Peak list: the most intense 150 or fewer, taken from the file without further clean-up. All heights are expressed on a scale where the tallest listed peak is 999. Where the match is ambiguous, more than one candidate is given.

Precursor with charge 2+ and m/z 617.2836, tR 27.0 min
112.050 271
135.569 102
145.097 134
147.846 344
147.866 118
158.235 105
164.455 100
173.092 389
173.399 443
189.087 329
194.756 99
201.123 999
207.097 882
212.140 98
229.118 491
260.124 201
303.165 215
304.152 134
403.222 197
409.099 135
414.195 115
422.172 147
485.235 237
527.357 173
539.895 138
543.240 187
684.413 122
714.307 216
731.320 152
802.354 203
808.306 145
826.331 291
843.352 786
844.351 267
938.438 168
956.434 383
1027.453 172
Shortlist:
- DLGQANDEIATS (confidence 0.99)
Chemical formula: C49H80N14O23
Calculated mass: 1232.5521 Da
Mass error: +0.5 ppm
Matched intensity: 64%
Bonds covered: 7 of 11
Protein's organism: Ferrimicrobium acidiphilum
Neutral mass: 1232.553 Da
Termini: one end was not made by the enzyme
Order not fixed by the main ion series: D1-L2, G3-Q4, N6-D7, T11-S12
Peaks accounted for: 207.097 (y2) | 229.118 (b2) | 414.195 (b4) | 485.235 (b5) | 714.307 (b7) | 843.352 (b8) | 956.434 (b9) | 1027.453 (b10) | 189.087 (y2-H2O) | 260.124 (y3-H2O) | 731.320 (y7-H2O) | 802.354 (y8-H2O) | 826.331 (b8-NH3) | 201.123 (a2) | 145.097 (int AT-CO) | 173.092 (int AT) | 844.351 (b8 isotope)

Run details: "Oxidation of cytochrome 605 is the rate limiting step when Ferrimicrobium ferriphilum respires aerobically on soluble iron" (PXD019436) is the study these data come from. The sample comes from Ferrimicrobium acidiphilum DSM 19497. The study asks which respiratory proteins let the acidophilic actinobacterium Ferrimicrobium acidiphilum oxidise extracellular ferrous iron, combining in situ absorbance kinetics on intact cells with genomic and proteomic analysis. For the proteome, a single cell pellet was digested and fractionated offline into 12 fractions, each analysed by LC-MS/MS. Experimental condition: run type: fraction series; strain: DSM 19497; material: cells; fraction: basic reverse phase fraction 12. The proteins were cleaved with trypsin. The instrument was Orbitrap Fusion, and the fragmentation method was HCD.